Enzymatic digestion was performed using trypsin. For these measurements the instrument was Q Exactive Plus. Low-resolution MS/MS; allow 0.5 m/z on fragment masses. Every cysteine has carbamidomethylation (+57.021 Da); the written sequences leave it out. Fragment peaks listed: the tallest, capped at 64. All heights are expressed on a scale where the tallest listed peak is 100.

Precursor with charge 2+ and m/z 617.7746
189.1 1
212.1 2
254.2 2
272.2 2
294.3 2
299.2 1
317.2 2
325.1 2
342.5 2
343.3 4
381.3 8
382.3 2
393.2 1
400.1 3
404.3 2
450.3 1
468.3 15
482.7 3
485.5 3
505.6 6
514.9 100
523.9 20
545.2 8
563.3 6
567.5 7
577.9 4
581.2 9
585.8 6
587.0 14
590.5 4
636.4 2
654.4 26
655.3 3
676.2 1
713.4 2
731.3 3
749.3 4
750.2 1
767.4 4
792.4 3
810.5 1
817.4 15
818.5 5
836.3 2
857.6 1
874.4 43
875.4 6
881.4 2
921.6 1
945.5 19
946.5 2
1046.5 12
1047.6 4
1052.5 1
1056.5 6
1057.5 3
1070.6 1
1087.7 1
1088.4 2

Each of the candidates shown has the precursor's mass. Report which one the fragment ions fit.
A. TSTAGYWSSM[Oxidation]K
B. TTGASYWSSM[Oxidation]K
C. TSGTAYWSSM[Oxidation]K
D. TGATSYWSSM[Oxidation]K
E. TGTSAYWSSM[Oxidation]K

TSTAGYWSSM[Oxidation]K, listed as A. Matched b and y fragment ions: 14 for A, 9 for B, 12 for C, 9 for D and 9 for E.

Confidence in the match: 99%
Peak annotations: b3-H2O at 272.2; y2 at 294.3; b4-H2O at 343.3; y3 at 381.3; y3 isotope at 382.3; y4 at 468.3; y9-H2O²⁺ at 514.9; y9²⁺ at 523.9; b6-H2O at 563.3; y10²⁺ at 567.5; b6 at 581.2; y5-H2O at 636.4; y5 at 654.4; y5 isotope at 655.3; b7-H2O at 749.3; b7-H2O isotope at 750.2; b7 at 767.4; y6 at 817.4; y6 isotope at 818.5; y7 at 874.4; y7 isotope at 875.4; y8 at 945.5; y8 isotope at 946.5; y9 at 1046.5; y9 isotope at 1047.6